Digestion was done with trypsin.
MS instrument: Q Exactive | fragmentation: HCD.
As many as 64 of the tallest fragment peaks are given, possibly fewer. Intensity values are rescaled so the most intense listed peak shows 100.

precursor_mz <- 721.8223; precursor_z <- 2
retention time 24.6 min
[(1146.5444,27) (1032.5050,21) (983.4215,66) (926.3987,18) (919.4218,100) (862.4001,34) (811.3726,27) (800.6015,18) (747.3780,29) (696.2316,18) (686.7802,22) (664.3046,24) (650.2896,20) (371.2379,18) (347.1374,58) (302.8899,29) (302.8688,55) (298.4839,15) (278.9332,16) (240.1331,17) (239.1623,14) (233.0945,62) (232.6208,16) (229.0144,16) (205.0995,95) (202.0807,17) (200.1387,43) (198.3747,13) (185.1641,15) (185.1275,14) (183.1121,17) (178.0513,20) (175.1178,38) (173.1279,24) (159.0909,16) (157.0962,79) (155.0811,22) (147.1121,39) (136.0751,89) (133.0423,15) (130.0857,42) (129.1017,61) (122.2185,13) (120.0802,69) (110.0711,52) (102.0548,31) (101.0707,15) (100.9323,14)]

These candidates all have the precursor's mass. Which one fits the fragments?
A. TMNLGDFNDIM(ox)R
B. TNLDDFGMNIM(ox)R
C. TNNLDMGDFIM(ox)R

Choice A, TMNLGDFNDIM(ox)R. The number of matched b and y ions is 7 for A, 1 for B and 1 for C.

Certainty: 0.99
Matched peaks: 919.4218 -> y8-CH4SO+ | 205.0995 -> a2+ | 120.0802 -> Imm-F | 983.4215 -> y8+ | 233.0945 -> b2+ | 347.1374 -> b3+ | 175.1178 -> y1+ | 862.4001 -> y7-CH4SO+ | 747.3780 -> y6-CH4SO+ | 811.3726 -> y6+ | 1146.5444 -> y10-CH4SO+ | 664.3046 -> y5+ | 1032.5050 -> y9-CH4SO+ | 371.2379 -> y3-CH4SO+ | 926.3987 -> y7+